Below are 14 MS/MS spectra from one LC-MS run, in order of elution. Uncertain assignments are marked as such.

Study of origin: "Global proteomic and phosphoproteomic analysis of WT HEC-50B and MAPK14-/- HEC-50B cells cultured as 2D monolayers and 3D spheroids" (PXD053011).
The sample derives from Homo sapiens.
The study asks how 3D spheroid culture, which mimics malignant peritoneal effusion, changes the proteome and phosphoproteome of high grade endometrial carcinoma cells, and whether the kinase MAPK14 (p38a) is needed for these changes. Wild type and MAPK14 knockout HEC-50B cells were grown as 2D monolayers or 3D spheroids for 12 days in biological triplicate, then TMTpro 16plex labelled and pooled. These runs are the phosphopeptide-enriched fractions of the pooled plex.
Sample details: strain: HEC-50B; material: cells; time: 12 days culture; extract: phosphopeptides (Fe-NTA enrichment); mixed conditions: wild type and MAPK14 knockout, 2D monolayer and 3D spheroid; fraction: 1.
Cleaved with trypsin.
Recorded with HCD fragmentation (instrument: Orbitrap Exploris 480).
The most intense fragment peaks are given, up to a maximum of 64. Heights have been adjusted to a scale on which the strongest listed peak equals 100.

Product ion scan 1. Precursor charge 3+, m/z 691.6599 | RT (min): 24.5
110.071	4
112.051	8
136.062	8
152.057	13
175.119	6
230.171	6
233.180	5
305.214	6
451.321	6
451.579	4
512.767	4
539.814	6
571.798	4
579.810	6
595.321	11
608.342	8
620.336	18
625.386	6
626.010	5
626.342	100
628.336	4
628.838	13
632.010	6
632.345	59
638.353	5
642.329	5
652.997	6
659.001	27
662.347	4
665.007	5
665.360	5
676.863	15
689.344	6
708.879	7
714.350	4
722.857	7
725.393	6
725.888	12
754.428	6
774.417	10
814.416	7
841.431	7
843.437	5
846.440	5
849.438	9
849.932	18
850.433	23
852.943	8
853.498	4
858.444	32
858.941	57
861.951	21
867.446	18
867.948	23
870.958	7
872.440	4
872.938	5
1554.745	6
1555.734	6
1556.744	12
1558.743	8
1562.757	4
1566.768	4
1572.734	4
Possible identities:
* [TMTpro]-SS[Phospho]SNHS[Phospho]RVESSK[TMTpro], 45%
* [TMTpro]-S[Phospho]SSNHS[Phospho]RVESSK[TMTpro], 30%
* [TMTpro]-SSS[Phospho]NHS[Phospho]RVESSK[TMTpro], 15%
Same sequence; the site is what is uncertain.
Annotation, taking the likeliest candidate:
659.001	parent-H3PO4 3+
608.342	y8-H3PO4 2+
708.879	y10-H3PO4 2+
754.428	y4
451.321	y1
305.214	intact tag
625.386	y3
539.814	y7-H3PO4 2+
665.360	y9-H3PO4 2+
853.498	y5
714.350	y9 2+
110.071	imm(H)
662.347	b4-H3PO4

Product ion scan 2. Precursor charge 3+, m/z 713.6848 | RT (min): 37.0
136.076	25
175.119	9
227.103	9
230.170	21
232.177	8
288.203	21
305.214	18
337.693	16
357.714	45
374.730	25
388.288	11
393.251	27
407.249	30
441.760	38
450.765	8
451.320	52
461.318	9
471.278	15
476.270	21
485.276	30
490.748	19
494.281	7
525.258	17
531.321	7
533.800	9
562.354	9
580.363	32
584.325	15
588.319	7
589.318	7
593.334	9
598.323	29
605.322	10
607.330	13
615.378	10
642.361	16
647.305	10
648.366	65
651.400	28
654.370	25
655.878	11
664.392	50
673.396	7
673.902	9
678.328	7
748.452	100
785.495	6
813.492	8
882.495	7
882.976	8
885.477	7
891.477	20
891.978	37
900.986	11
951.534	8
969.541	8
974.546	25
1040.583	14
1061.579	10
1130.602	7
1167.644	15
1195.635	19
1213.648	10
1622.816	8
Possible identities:
* [TMTpro]-RSPS[Phospho]VS[Phospho]SPEPAEK[TMTpro], 80%
* [TMTpro]-RSPS[Phospho]VSS[Phospho]PEPAEK[TMTpro], 15%
Same sequence; the site is what is uncertain.
Annotation, taking the likeliest candidate:
748.452	y4
451.320	y1
357.714	b4-H3PO4 2+
580.363	y2
407.249	b5-H3PO4 2+
651.400	y3
974.546	y6
374.730	y4 2+
490.748	b6-H3PO4 2+
305.214	intact tag
647.305	b9-H3PO4 2+
1061.579	y7
461.318	b1
562.354	y2-H2O
813.492	b5-H3PO4
531.321	b2-NH3
1130.602	y8-H3PO4

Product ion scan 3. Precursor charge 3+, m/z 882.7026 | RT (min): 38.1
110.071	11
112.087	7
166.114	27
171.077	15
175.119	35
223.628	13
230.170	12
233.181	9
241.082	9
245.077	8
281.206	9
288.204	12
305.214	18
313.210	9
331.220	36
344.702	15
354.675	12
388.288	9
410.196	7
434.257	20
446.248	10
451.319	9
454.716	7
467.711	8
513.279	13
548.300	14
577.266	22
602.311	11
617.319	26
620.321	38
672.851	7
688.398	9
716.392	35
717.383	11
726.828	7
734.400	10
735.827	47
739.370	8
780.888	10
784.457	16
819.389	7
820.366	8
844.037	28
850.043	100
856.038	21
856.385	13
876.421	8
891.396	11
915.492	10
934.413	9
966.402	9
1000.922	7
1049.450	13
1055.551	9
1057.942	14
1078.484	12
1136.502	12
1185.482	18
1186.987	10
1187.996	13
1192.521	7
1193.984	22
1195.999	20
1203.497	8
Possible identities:
* [TMTpro]-ENS[Phospho]VC[Carbamidomethyl]SDTSESSAAEFDDRR, 50%
* [TMTpro]-ENSVC[Carbamidomethyl]S[Phospho]DTSESSAAEFDDRR, 45%
Same sequence; the site is what is uncertain.
Annotation, taking the likeliest candidate:
850.043	parent-H3PO4 3+
735.827	y13 2+
331.220	y2
175.119	y1
716.392	b4-H3PO4
166.114	y2 2+
617.319	b3-H3PO4
577.266	y10 2+
434.257	b1
305.214	intact tag
548.300	b2
1057.942	y19-H3PO4 2+
223.628	y3 2+
1078.484	b7-H3PO4
1136.502	y10-NH3
354.675	y5 2+
891.396	y7-NH3
446.248	y3
966.402	y17 2+
313.210	y2-H2O
820.366	y6-NH3
876.421	b5-H3PO4
112.087	imm(R-NH3)
726.828	y13-H2O 2+
1000.922	y18-H3PO4 2+
454.716	y7 2+
410.196	y6-H2O 2+

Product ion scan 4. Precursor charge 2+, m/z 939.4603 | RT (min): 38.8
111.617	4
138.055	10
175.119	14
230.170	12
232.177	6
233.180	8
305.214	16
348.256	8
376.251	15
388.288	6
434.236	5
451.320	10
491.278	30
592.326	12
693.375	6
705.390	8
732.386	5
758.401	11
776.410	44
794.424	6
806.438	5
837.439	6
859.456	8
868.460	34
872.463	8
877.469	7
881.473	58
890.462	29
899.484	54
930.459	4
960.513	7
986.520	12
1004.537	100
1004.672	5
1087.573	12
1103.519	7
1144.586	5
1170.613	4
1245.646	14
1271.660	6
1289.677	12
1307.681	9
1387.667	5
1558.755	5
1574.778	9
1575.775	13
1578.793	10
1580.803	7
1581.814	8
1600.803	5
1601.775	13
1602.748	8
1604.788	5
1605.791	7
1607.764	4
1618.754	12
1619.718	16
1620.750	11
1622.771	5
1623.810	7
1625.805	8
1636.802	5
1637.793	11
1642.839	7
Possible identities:
* [TMTpro]-ADTTT[Phospho]PTTSAITASR, 95%
Formula: C68[13C]7H130N19[15N]2O32P | Monoisotopic mass: 1876.9104 Da | Precursor error: -2.3 ppm | Bonds covered: 9 of 14 | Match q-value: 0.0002 | Order not shown by the fragments: P6-T7, S9-I11, T12-S14
Annotation:
1004.537	y10
776.410	b5-H3PO4
491.278	b2
305.214	intact tag
376.251	b1
175.119	y1
1087.573	y11-H3PO4
1289.677	y13-H3PO4
986.520	y10-H2O
592.326	b3
348.256	a1
705.390	y7
693.375	b4
806.438	y8
434.236	y4
930.459	parent-H2O 2+

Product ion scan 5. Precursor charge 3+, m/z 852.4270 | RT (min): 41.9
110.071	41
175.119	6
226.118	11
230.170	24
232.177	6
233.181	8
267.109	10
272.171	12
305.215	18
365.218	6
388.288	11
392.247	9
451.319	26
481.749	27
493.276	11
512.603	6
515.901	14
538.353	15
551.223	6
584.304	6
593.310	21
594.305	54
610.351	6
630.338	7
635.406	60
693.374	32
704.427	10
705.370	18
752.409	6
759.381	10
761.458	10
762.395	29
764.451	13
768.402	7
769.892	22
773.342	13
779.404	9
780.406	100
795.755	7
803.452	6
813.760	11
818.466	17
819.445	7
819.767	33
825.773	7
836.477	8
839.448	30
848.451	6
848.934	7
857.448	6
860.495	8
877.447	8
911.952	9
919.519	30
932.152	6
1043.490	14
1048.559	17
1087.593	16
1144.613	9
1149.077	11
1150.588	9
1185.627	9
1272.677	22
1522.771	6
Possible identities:
* [TMTpro]-SSDVSPPLGQHETGGS[Phospho]PSK[TMTpro], 98%
Formula: C93[13C]14H174N25[15N]4O40P | Monoisotopic mass: 2554.2562 Da | Precursor error: +1.2 ppm | Bonds covered: 13 of 18 | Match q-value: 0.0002 | Order not shown by the fragments: S2-D3, P6-L8, T13-G14, G15-S16
Annotation:
780.406	b5
635.406	y3
594.305	b3
110.071	imm(H)
819.767	parent-H3PO4 3+
693.374	b4
919.519	y7-H3PO4
839.448	y14-H3PO4 2+
762.395	b5-H2O
451.319	y1
769.892	b12 2+
1272.677	b10
593.310	y9-H3PO4 2+
705.370	b11 2+
305.215	intact tag
1048.559	y8-H3PO4
818.466	y6-H3PO4
1087.593	b8
538.353	y2
493.276	internal PPLGQ
704.427	y4-H3PO4
267.109	internal HE
911.952	b16-H3PO4 2+
392.247	b1
1144.613	b9
1185.627	y9-H3PO4
848.934	b14 2+
630.338	internal PPLGQH
752.409	a5
365.218	internal PPLG

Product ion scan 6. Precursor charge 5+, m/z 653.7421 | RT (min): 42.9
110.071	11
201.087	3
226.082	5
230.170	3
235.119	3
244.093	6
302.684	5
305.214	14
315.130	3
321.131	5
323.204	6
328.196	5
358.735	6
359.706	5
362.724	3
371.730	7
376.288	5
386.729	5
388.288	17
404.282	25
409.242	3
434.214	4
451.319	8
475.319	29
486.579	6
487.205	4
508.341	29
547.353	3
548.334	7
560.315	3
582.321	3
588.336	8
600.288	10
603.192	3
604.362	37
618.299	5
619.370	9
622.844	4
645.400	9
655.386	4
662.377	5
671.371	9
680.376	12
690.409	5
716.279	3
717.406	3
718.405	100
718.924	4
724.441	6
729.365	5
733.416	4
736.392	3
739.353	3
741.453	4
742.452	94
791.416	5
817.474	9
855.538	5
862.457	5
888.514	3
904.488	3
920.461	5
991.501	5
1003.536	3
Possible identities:
* [TMTpro]-VAENVADK[TMTpro]NEEPSS[Phospho]NHIPHGK[TMTpro], 80%
* [TMTpro]-VAENVADK[TMTpro]NEEPS[Phospho]SNHIPHGK[TMTpro], 20%
Same sequence; the site is what is uncertain.
Annotation, taking the likeliest candidate:
718.405	b4
742.452	y4
604.362	b3
508.341	y2
475.319	b2
404.282	b1
305.214	intact tag
680.376	y10-H3PO4 2+
110.071	imm(H)
645.400	y3
619.370	internal ADK[TMTpro]
817.474	b5
588.336	y8-H3PO4 2+
451.319	y1
371.730	y4 2+
548.334	internal DK[TMTpro]
323.204	y3 2+
244.093	internal EN
724.441	y4-H2O
486.579	y10 3+
662.377	internal DK[TMTpro]N
226.082	internal EN-H2O
855.538	y5
791.416	internal DK[TMTpro]NE
729.365	y10 2+
376.288	a1
690.409	a4
733.416	internal ADK[TMTpro]N
603.192	internal PSS[Phospho]NH
1003.536	b7
904.488	b11 2+
315.130	internal AEN
201.087	internal AE
235.119	internal PH
547.353	internal K[TMTpro]N
716.279	internal PSS[Phospho]NHI
888.514	b6

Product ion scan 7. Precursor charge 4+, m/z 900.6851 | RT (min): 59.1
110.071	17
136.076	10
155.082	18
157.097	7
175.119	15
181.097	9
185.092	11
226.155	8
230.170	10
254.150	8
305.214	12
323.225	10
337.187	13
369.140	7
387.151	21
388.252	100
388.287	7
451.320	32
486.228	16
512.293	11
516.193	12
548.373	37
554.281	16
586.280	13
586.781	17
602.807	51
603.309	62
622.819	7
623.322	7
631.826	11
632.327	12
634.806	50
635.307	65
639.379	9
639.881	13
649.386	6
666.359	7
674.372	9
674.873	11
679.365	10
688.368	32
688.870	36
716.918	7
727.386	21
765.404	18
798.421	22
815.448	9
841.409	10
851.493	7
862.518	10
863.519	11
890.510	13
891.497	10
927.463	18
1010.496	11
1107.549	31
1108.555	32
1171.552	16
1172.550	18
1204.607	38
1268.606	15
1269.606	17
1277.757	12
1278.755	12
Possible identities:
* [TMTpro]-T[Phospho]PPRDLPTIPGVTSPSSDEPPM[Oxidation]EASQSHLR, 90%
Formula: C144[13C]7H245N40[15N]2O55PS | Monoisotopic mass: 3598.7299 Da | Precursor error: -5.2 ppm | Bonds covered: 11 of 29 | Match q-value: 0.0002 | Order not shown by the fragments: P2-T8, P10-G11, V12-E19, P21-M22, S25-Q26, S27-L29
Annotation:
635.307	y11 2+ isotope
603.309	y11-CH4SO 2+ isotope
602.807	y11-CH4SO 2+
634.806	y11 2+
1204.607	y11-CH4SO
688.870	b9 2+ isotope
1108.555	y10-CH4SO isotope
688.368	b9 2+
1107.549	y10-CH4SO
798.421	y7
387.151	internal PSSD
727.386	y6
927.463	y8
765.404	b11 2+
1172.550	y10 isotope
110.071	imm(H)
586.781	y10 2+ isotope
1269.606	y11 isotope
1171.552	y10
554.281	y10-CH4SO 2+
486.228	b1
175.119	y1
1268.606	y11
586.280	y10 2+
639.881	b9-H3PO4 2+ isotope
305.214	intact tag
516.193	internal PSSDE
632.327	b8 2+ isotope
1278.755	b9-H3PO4 isotope
1277.757	b9-H3PO4
631.826	b8 2+
1010.496	y9-CH4SO
512.293	y4
679.365	b9-H2O 2+
639.379	b9-H3PO4 2+
254.150	internal PGV
623.322	y5-NH3
622.819	b8-H2O 2+

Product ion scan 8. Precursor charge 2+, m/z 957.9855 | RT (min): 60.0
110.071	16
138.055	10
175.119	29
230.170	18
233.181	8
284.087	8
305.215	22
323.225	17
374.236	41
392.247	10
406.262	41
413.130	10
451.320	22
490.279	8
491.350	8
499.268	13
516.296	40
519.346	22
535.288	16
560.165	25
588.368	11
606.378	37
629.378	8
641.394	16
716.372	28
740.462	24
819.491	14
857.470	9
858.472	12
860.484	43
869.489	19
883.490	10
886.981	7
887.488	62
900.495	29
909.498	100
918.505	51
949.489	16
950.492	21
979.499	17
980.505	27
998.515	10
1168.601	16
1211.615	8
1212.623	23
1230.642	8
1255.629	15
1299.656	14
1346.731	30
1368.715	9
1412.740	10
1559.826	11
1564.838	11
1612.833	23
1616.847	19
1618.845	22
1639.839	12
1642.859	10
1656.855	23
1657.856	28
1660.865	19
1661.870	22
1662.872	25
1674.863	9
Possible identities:
* [TMTpro]-TISPS[Phospho]TSNNIPLMR, 50%
* [TMTpro]-TISPSTS[Phospho]NNIPLMR, 30%
* [TMTpro]-TISPST[Phospho]SNNIPLMR, 20%
Same sequence; the site is what is uncertain.
Annotation, taking the likeliest candidate:
406.262	b1
516.296	y4
606.378	b3
175.119	y1
305.215	intact tag
519.346	b2
499.268	y4-NH3
588.368	b3-H2O
857.470	y7
1211.615	y11-H3PO4
491.350	a2
629.378	y5

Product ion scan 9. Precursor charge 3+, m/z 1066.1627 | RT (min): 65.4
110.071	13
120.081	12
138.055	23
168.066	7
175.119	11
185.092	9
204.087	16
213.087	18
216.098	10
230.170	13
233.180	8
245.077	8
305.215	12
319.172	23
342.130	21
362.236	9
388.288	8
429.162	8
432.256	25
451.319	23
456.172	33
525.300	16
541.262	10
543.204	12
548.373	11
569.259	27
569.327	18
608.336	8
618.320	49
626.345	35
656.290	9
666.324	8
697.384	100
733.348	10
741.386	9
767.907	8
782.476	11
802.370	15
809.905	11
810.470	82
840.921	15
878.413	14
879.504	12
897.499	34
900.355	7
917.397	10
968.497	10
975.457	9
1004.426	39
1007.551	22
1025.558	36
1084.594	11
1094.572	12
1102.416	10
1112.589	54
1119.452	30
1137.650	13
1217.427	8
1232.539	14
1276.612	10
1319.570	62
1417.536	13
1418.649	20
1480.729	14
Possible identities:
* [TMTpro]-GYTALSQSPDENLVSLDSDS[Phospho]DGELGSR, 90%
Formula: C123[13C]7H208N33[15N]2O56P | Monoisotopic mass: 3195.4417 Da | Precursor error: +7.7 ppm | Bonds covered: 15 of 26 | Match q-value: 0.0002 | Order not shown by the fragments: P9-V14, S15-L16, D17-S20, G22-E23, G25-S26
Annotation:
697.384	b4
810.470	b5
1319.570	y13-H3PO4
1112.589	b8
618.320	y6
1004.426	y10-H3PO4
1025.558	b7
626.345	b3
897.499	b6
456.172	internal PDEN
1119.452	y11-H3PO4
569.259	internal PDENL
432.256	y4
319.172	y3
1007.551	b7-H2O
342.130	internal PDE
1418.649	y14-H3PO4
213.087	internal PD
525.300	b2
802.370	y8-H3PO4
1232.539	y12-H3PO4
1417.536	y13
1094.572	b8-H2O
305.215	intact tag
175.119	y1
782.476	a5
1084.594	a8
917.397	y9-H3PO4
733.348	y7
216.098	internal SQ
362.236	b1
185.092	internal SP
1217.427	y11
608.336	b3-H2O
429.162	internal SPDE
245.077	internal DE

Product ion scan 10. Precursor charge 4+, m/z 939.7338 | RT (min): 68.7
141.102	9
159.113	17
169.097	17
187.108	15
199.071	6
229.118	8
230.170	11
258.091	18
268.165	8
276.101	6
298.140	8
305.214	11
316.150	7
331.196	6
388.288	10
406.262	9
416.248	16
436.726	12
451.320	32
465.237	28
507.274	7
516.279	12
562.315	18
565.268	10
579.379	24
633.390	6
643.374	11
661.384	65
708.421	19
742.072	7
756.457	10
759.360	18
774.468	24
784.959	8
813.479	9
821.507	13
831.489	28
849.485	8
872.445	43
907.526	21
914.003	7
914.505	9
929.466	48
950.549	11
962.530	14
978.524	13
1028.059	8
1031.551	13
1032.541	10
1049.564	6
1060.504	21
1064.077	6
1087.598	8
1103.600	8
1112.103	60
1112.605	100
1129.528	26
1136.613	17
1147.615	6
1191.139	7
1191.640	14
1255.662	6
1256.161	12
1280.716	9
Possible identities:
* [TMTpro]-TS[Phospho]SVLGMSVESAPAVEEEK[TMTpro]GEELEQK[TMTpro], 55%
* [TMTpro]-TSS[Phospho]VLGMSVESAPAVEEEK[TMTpro]GEELEQK[TMTpro], 40%
Same sequence; the site is what is uncertain.
Annotation, taking the likeliest candidate:
1112.605	y14 2+ isotope
661.384	b4-H3PO4
1112.103	y14 2+
929.466	b6
872.445	b5
451.320	y1
831.489	b6-H3PO4
1129.528	b8-H2O
774.468	b5-H3PO4
579.379	y2
1060.504	b7
708.421	y3
759.360	b4
258.091	internal GMS-H2O
562.315	b3-H3PO4
169.097	internal AP
1136.613	y7
159.113	internal SV-CO
187.108	internal SV
1191.640	y16 2+ isotope
962.530	b7-H3PO4
821.507	y4
978.524	y11 2+
1256.161	y17 2+ isotope
305.214	intact tag
950.549	y5
141.102	internal AP-CO
914.505	y10 2+ isotope
406.262	b1
1103.600	y14-NH3 2+
298.140	internal SVE-H2O
1028.059	y12 2+
784.959	y8 2+
229.118	internal VE
849.485	y9 2+
268.165	internal PAV
914.003	y10 2+
1191.139	y16 2+
316.150	internal SVE
1049.564	b8-H3PO4
1255.662	y17 2+
276.101	internal GMS
1147.615	y15 2+

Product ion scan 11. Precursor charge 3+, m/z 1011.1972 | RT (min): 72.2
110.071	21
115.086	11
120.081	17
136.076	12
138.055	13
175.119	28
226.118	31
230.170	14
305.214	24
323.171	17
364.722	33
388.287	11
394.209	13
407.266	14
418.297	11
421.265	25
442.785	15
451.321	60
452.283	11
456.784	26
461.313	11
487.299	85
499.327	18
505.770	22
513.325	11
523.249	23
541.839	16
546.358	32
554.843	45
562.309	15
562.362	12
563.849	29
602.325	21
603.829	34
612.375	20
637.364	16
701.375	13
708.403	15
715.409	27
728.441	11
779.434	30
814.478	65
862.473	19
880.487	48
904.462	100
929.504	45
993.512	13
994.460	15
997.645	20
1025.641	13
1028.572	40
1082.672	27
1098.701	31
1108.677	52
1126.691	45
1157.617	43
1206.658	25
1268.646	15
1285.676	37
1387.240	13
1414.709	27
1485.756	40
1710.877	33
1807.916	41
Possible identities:
* [TMTpro]-RTPS[Phospho]LALTPPQAEQEVDVLDVNVR, 95%
Formula: C122[13C]7H217N34[15N]2O45P | Monoisotopic mass: 3030.5712 Da | Precursor error: -0.5 ppm | Bonds covered: 17 of 23 | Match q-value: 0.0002 | Order not shown by the fragments: P3-A6, P10-Q11, V21-V23
Annotation:
904.462	y16 2+
487.299	y4
814.478	y7
929.504	y8
1126.691	b8-H3PO4
1157.617	y10
1807.916	y16
1028.572	y9
1485.756	y13
1285.676	y11
603.829	b8-H2O 2+
364.722	b4-H3PO4 2+
1710.877	y15
226.118	internal PQ
563.849	b8-H3PO4 2+
175.119	y1
1414.709	y12
715.409	y6
456.784	b6-H3PO4 2+
421.265	b5-H3PO4 2+
1206.658	b8-H2O
305.214	intact tag
523.249	internal PPQAE
505.770	b6 2+
602.325	y5
612.375	b9-H3PO4 2+
323.171	internal PPQ
1268.646	y11-NH3
562.309	b7 2+
1025.641	b7-H3PO4
993.512	b6-NH3
394.209	internal PPQA
701.375	b10-NH3 2+
562.362	b2
728.441	b4-H3PO4
461.313	b1
513.325	b7-H3PO4 2+

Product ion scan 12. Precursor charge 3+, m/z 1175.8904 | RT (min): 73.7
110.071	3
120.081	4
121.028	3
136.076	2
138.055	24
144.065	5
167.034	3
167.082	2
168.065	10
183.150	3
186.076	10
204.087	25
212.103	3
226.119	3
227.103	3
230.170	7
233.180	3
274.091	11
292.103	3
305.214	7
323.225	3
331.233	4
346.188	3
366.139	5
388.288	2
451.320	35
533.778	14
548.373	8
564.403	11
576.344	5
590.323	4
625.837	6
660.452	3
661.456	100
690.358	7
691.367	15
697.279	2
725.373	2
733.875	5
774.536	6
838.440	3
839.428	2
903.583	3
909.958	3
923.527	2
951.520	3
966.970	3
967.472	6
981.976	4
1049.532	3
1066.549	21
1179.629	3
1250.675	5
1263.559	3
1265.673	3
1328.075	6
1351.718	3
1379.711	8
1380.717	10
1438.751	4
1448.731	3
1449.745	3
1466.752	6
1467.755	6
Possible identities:
* [TMTpro]-RDDFLDLAESPNAS[Phospho]DTEC[Carbamidomethyl]SDEIPLK[TMTpro], 85%
* [TMTpro]-RDDFLDLAESPNASDT[Phospho]EC[Carbamidomethyl]SDEIPLK[TMTpro], 10%
Same sequence; the site is what is uncertain.
Formula: C134[13C]14H236N33[15N]4O57PS | Monoisotopic mass: 3524.6515 Da | Precursor error: -0.6 ppm | Bonds covered: 16 of 24 | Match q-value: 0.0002 | Order not shown by the fragments: R1-D2, P11-N12, A13-E17, C18-D20
Annotation, taking the likeliest candidate:
661.456	y3
451.320	y1
1066.549	b6
691.367	b3
533.778	b6 2+
564.403	y2
1380.717	b9 isotope
1379.711	b9
305.214	intact tag
690.358	b9 2+
774.536	y4
1467.755	b10 isotope
1466.752	b10
625.837	b8 2+
967.472	b15-H3PO4 2+ isotope
1250.675	b8
733.875	b10 2+
576.344	b2
331.233	y3 2+
1438.751	a10
590.323	b7 2+
120.081	imm(F)
1179.629	b7
1449.745	b10-H2O isotope
1351.718	a9
1265.673	y8
1049.532	b6-NH3
1448.731	b10-H2O
212.103	internal PN
903.583	y5
951.520	b5
346.188	b3 2+
966.970	b15-H3PO4 2+
838.440	b4
923.527	a5
839.428	b12 2+

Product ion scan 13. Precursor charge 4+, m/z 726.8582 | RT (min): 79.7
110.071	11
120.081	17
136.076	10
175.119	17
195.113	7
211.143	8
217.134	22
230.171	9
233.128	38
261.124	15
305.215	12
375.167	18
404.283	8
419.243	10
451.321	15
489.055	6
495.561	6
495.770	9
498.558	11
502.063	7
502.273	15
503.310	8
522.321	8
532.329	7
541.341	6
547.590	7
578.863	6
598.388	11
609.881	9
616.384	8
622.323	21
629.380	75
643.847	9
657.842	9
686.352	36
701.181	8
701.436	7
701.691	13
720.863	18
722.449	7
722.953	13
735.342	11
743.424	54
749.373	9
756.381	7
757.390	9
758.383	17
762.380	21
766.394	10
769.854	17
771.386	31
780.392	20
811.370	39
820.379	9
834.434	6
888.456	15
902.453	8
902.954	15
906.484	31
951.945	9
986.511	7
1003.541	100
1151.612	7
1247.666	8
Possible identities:
* [TMTpro]-VWEDRPSS[Phospho]AGSTPFPYNPLIMR, 50%
* [TMTpro]-VWEDRPS[Phospho]SAGSTPFPYNPLIMR, 45%
Same sequence; the site is what is uncertain.
Annotation, taking the likeliest candidate:
1003.541	y8
629.380	y5
743.424	y6
233.128	internal PY-CO
686.352	b10-H3PO4 2+
906.484	y7
622.323	b8-H3PO4 2+
780.392	b12-H3PO4 2+
375.167	internal PYN
175.119	y1
120.081	imm(F)
769.854	b11-H2O 2+
261.124	internal PY
902.954	b14-H3PO4 2+ isotope
502.273	y8 2+
305.215	intact tag
735.342	b10 2+
419.243	y3
136.076	imm(Y)
495.770	b5 2+
657.842	b9-H3PO4 2+
820.379	b12-H2O 2+
902.453	b14-H3PO4 2+
1247.666	y10
211.143	internal PL
404.283	b1
986.511	y8-NH3
532.329	y4
834.434	b4

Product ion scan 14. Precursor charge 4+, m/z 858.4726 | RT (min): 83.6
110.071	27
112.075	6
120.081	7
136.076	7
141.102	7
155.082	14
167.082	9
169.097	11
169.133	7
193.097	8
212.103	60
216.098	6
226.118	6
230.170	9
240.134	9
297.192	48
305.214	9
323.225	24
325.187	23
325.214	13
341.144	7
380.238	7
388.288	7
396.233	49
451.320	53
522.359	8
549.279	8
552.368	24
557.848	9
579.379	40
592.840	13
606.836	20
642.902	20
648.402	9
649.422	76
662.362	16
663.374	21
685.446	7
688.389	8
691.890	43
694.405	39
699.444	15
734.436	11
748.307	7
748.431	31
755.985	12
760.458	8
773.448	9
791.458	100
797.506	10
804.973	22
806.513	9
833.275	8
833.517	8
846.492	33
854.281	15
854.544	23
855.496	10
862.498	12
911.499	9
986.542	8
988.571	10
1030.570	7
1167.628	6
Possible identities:
* [TMTpro]-RLSLTS[Phospho]GLIGILTPSSSSSSQLAPNGAK[TMTpro], 60%
* [TMTpro]-RLSLT[Phospho]SGLIGILTPSSSSSSQLAPNGAK[TMTpro], 20%
* [TMTpro]-RLS[Phospho]LTSGLIGILTPSSSSSSQLAPNGAK[TMTpro], 10%
Same sequence; the site is what is uncertain.
Annotation, taking the likeliest candidate:
451.320	y1
691.890	b10 2+
579.379	y3
846.492	b13-H2O 2+
748.431	b11 2+
804.973	b12 2+
663.374	b9 2+
642.902	b10-H3PO4 2+
606.836	b8 2+
699.444	b11-H3PO4 2+
755.985	b12-H3PO4 2+
855.496	b13 2+
806.513	b13-H3PO4 2+
773.448	y5-NH3
557.848	b8-H3PO4 2+
305.214	intact tag
522.359	y2